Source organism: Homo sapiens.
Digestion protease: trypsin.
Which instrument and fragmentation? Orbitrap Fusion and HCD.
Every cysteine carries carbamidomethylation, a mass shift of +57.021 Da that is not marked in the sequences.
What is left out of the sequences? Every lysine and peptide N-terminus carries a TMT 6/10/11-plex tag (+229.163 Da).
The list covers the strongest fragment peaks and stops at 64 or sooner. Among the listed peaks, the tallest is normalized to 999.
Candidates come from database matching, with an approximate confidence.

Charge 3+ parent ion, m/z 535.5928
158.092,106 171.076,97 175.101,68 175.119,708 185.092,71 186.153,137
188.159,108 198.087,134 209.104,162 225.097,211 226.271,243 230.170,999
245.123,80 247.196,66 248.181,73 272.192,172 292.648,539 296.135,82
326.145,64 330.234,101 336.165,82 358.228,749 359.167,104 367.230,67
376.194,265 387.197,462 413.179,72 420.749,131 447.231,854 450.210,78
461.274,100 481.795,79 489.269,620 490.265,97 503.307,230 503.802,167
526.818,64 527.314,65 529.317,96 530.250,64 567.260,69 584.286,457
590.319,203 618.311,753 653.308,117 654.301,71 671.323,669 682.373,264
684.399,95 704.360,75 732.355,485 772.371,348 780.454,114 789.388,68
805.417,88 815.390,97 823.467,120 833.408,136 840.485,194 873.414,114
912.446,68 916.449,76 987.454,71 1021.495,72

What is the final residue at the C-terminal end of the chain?
R, that is, arginine.

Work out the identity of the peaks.
175.119: y1+ +R
376.194: y3+ +NS
447.231: y4+ +A
584.286: y5+ +H
292.648: y5++
671.323: y6+ +S
336.165: y6++
772.371: y7+ +T
873.414: y8+ +T
987.454: y9+ +N
358.228: b1+ +Q
489.269: b2+ +M
618.311: b3+ +E
732.355: b4+ +N
833.408: b5+ +T
158.092: y1-NH3+
245.123: y2-NH3+
359.167: y3-NH3+
567.260: y5-NH3+
653.308: y6-H2O+
654.301: y6-NH3+
815.390: b5-H2O+
916.449: b6-H2O+
330.234: a1+
461.274: a2+
590.319: a3+
704.360: a4+
209.104: internal HA
225.097: internal SH
296.135: internal SHA
326.145: internal TSH
230.170: tag ion

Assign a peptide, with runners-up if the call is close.
  QMENTTSHANSR (confidence 0.99)

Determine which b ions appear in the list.
b1, b2, b3, b4 and b5.

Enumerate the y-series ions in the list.
y1, y3, y4, y5, y6, y7, y8 and y9.

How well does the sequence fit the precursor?
Calculated m/z 535.5931 implies an error of -0.6 ppm.

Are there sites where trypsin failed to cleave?
No missed cleavages.